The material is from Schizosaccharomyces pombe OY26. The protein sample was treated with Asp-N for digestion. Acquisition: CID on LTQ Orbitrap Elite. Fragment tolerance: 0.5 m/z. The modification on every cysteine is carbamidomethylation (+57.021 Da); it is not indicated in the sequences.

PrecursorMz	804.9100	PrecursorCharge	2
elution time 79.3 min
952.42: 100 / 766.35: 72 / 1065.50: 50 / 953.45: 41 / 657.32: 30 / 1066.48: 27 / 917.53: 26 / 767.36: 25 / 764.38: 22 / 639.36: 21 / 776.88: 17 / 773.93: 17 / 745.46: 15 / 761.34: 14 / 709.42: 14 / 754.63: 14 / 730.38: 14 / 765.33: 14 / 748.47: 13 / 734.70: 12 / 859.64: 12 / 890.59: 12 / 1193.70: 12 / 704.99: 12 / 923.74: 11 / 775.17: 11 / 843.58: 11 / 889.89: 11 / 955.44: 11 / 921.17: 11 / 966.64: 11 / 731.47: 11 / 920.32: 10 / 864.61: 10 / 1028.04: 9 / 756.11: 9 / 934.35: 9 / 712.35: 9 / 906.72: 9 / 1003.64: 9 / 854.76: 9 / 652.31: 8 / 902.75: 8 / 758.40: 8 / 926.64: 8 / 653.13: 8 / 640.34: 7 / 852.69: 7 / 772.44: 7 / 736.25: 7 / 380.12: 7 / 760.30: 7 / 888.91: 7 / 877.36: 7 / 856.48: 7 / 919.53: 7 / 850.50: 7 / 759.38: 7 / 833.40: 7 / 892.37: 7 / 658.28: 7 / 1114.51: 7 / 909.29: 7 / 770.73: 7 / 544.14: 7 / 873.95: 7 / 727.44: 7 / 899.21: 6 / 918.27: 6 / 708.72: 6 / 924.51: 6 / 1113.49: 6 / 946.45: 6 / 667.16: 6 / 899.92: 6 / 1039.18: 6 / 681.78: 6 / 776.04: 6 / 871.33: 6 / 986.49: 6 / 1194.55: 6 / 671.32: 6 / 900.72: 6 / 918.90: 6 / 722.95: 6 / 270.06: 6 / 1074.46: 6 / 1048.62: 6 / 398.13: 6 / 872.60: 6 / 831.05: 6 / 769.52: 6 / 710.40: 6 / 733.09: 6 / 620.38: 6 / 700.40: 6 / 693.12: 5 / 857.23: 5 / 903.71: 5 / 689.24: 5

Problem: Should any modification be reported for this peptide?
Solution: Yes. Reportable: acetylation on the N-terminus.

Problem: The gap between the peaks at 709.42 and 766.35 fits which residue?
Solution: A residue mass of 57.02, that of glycine (G), matches the observed gap of 56.93.

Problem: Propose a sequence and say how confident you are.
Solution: (+42.01)-ASSQKLWGGRFTGAT, confident

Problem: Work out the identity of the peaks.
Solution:
y6+: 652.31
y7+: 709.42
y8+: 766.35
y9+: 952.42
y10+: 1065.50
y11+: 1193.70
y13++: 704.99
y14++: 748.47
b6+: 657.32
b10+: 1113.49
b14++: 745.46
b3-H2O+: 270.06
b4-H2O+: 398.13
b6-H2O+: 639.36
b6+ isotope: 658.28
y7+ isotope: 710.40
y8+ isotope: 767.36
y9+ isotope: 953.45
y10+ isotope: 1066.48
y11+ isotope: 1194.55